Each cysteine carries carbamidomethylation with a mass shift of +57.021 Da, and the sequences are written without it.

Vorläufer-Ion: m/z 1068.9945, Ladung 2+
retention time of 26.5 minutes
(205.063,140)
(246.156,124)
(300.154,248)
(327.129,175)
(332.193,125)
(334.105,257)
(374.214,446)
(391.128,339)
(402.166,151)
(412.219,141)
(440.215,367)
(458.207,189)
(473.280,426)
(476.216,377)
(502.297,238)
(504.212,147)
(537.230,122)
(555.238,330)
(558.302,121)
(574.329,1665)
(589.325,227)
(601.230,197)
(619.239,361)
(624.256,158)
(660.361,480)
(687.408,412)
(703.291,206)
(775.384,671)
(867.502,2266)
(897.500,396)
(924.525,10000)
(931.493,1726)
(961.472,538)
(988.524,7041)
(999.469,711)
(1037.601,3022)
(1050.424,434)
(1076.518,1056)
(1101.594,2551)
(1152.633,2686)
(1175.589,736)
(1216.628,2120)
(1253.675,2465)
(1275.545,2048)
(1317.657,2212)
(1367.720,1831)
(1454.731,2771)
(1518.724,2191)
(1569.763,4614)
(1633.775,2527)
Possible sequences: {"M(+15.99)GEGLDSNTDIGPM(+15.99)ITVQAR": "very strong"}
Elemental formula: C86H145N25O34S2 | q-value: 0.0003 | Measured neutral mass: 2135.974 Da | Residues the ladder does not order: M1-G2, S7-N8, P13-M14, A19-R20
Interpreted peaks:
ion	m/z
y9-CH4SO	924.525
y9	988.524
y10-CH4SO	1037.601
y11-CH4SO	1152.633
y10	1101.594
y15	1633.775
y12-CH4SO	1253.675
y8-CH4SO	867.502
y12	1317.657
y14	1518.724
y11	1216.628
y13-CH4SO	1367.720
y8	931.493
y5	574.329
y3	374.214
y4	473.280
y6	687.408
a5	476.216
b5-CH4SO	440.215
b6	619.239
b4	391.128
b6-CH4SO	555.238
b3	334.105
internal EGL	300.154
b6-H2O	601.230
b4-CH4SO	327.129
b5	504.212
b2	205.063
y2	246.156

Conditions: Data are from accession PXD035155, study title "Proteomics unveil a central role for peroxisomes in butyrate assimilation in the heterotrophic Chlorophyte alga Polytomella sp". Sample: Polytomella sp. SAG 198.80. Conditions of this sample: strain: SAG 198.80; material: cells; medium: HBP medium with butyrate (1 gC/L); time: exponential growth phase. Proteolysis was carried out with trypsin. Source instrument: Q Exactive HF.